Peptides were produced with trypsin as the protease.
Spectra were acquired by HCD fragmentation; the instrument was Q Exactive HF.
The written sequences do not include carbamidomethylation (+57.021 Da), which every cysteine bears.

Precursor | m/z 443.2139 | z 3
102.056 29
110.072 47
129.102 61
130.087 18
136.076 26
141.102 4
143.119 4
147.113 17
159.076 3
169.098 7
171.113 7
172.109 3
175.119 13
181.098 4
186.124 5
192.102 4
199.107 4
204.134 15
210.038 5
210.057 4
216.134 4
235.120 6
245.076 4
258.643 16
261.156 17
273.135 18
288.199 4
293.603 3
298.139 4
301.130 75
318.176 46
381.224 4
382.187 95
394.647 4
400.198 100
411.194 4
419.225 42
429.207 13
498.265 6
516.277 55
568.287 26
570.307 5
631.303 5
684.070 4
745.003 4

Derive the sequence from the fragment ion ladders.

The 3+ precursor at m/z 443.2139 corresponds to a neutral mass of 1326.620 Da.

Stepping through the y ions from the C-terminus, beginning from water plus a proton (19.018):
y1 147.113: +128.095 = K
y2 204.134: +57.021 = G
y3 261.156: +57.022 = G
y4 318.176: +57.020 = G
y5 419.225: +101.049 = T
y6 516.277: +97.052 = P
y7 631.303: +115.026 = D
Remainder from the last y ion to MH+: 696.32 = a gap, left open

b series from the N-terminal end, starting value H+ (1.007):
b2 301.130: +300.123 = tentatively H + Y, or N + W, order unknown
b3 400.198: +99.068 = V
b5 568.287: +168.089 = tentatively A + P, order unknown

Across the two ladders, b 568.287 to the complement of y 631.303: 129.04 = E

Reading, N- to C-terminus: <300.123>V<168.089>EDPTGGGK (unresolved stretches are given as masses).

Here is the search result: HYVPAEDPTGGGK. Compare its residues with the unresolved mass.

HY accounts for the 300.123 gap (calc. 300.122).
PA accounts for the 168.089 gap (calc. 168.090).
The peptide's calculated mass is 1326.620 Da.

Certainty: 0.99
Fragment ions: 102.056 [imm E], 110.072 [imm H], 129.102 [y1-H2O], 130.087 [y1-NH3], 136.076 [imm Y], 141.102 [int PA-CO], 147.113 [y1], 159.076 [int TG], 169.098 [int PA], 171.113 [int PT-CO], 181.098 [int PT-H2O], 186.124 [y2-H2O], 199.107 [int PT], 204.134 [y2], 245.076 [int ED], 258.643 [y6(2+)], 261.156 [y3], 273.135 [a2], 298.139 [int PAE], 301.130 [b2], 318.176 [y4], 382.187 [b3-H2O], 400.198 [b3], 419.225 [y5], 498.265 [y6-H2O], 516.277 [y6], 568.287 [b5], 631.303 [y7]